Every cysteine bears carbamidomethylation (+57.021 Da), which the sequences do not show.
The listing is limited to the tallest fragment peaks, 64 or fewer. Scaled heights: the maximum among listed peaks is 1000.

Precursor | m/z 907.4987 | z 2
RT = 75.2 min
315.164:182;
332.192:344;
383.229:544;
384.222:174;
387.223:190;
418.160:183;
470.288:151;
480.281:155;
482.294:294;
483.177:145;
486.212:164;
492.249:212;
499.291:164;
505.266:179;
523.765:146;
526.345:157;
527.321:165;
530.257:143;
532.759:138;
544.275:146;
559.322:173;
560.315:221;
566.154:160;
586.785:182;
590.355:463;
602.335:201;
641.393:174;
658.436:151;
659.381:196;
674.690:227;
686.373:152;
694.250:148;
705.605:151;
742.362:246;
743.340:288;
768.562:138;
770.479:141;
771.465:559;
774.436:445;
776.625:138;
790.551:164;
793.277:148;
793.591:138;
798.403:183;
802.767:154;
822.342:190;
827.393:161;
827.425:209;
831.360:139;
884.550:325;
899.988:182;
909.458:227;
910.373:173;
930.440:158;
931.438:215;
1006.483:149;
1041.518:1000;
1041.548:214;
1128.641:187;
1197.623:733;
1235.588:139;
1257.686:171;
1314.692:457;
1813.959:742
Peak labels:
m/z 315.164: y3-NH3
m/z 332.192: y3
m/z 383.229: b4-H2O
m/z 387.223: internal-STVV
m/z 482.294: b5-H2O
m/z 559.322: y5
m/z 686.373: b7
m/z 771.465: y7
m/z 884.550: y8
m/z 930.440: b9
m/z 1128.641: y10
m/z 1314.692: y12
Likeliest peptide: LSTVVDADEIIVLNQGK
P(correct): 90%
Theoretical neutral mass: 1812.9833 Da | Share of listed intensity explained: 24% | Protein: Iron-sulfur clusters transporter ABCB7, mitochondrial (ABCB7, E1BPL3) | Protein's organism: Bos taurus | Precursor neutral mass: 1812.983 Da

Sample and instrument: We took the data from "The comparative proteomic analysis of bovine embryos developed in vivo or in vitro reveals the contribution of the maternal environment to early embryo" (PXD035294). The specimen is from Bos taurus. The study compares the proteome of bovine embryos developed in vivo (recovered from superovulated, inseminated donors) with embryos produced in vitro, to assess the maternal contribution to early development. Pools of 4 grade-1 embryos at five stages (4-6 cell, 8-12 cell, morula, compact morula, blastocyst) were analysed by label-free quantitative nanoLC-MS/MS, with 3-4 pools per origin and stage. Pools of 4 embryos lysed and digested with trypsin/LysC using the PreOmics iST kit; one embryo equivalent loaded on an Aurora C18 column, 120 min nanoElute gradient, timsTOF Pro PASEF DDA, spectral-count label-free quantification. Experimental condition: material: pool of 4 embryos; time: blastocyst. Digestion protease: trypsin. Tandem mass spectra were obtained on timsTOF.